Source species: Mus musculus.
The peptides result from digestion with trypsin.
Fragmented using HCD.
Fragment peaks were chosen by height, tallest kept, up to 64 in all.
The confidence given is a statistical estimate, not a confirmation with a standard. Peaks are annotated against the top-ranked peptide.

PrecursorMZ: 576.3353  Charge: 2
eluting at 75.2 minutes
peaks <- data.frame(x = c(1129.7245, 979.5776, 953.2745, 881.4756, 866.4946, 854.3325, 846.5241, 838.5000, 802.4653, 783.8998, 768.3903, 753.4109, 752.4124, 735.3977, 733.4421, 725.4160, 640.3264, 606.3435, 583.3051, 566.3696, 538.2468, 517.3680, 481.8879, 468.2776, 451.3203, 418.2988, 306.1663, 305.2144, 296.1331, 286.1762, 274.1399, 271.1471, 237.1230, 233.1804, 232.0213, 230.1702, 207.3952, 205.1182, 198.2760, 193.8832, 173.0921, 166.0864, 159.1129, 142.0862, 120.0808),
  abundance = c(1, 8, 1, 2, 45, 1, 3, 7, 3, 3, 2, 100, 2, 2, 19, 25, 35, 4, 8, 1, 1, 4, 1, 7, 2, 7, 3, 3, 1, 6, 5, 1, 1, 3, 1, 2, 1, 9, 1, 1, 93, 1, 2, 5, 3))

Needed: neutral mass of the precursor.
Take the m/z, subtract 1.00728, multiply what remains by 2, and you get 1150.656 Da.

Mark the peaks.
y(2)+ at 173.0921, y(3)+ at 286.1762, whole tag at 305.2144, b(1)+ at 468.2776, b(2)+ at 583.3051, b(3)+ at 640.3264, a(4)+ at 725.4160, b(4)-H2O+ at 735.3977, b(4)+ at 753.4109, a(5)+ at 838.5000, b(5)+ at 866.4946, b(6)+ at 979.5776

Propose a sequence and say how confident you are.
[TMTpro]-YDGIILPG
Confidence in the match: confident

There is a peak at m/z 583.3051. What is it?
At m/z 583.3051: b(2)+, corresponding to the first 2 residues (YD), charge 1+.

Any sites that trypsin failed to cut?
Zero.